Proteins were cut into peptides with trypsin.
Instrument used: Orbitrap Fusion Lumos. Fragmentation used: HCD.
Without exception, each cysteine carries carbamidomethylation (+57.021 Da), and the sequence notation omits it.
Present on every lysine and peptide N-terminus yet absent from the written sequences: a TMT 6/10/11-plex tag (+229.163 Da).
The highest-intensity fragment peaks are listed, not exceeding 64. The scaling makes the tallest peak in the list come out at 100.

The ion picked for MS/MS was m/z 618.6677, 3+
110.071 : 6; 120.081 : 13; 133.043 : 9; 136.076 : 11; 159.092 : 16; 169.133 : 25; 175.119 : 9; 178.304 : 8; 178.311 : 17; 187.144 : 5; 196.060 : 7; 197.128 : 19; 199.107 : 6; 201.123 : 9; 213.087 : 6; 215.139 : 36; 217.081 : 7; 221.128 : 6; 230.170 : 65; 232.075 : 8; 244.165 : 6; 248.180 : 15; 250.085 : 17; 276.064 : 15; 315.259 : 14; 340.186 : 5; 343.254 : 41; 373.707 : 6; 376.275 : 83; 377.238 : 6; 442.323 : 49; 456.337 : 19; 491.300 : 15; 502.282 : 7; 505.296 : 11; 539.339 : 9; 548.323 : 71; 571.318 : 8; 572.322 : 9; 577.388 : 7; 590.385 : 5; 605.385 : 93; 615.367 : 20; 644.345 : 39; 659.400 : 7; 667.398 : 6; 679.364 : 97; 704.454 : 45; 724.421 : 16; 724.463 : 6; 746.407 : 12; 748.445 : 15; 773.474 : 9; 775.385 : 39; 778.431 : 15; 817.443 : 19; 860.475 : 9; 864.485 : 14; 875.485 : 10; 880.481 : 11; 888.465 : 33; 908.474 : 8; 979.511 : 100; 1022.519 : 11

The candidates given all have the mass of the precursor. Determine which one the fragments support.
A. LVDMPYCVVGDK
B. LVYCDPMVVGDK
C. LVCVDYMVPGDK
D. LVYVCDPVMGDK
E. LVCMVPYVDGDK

Option D: LVYVCDPVMGDK. Count the b and y ions that match: 5 for A, 6 for B, 7 for C, 13 for D and 6 for E.

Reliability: 99%
Fragment matches: b6 at 979.511, y4 at 679.364, b3 at 605.385, y1 at 376.275, y3 at 548.323, cleaved tag at 230.170, b2 at 442.323, b4 at 704.454, b1 at 343.254, internal PV-CO at 169.133, internal PV at 197.128, y2 at 491.300, internal CD at 276.064, y5 at 778.431, a1 at 315.259, b5 at 864.485, Imm-Y at 136.076, y6 at 875.485, Imm-C(cam) at 133.043, a3 at 577.388, internal DP at 213.087, y4^2 at 340.186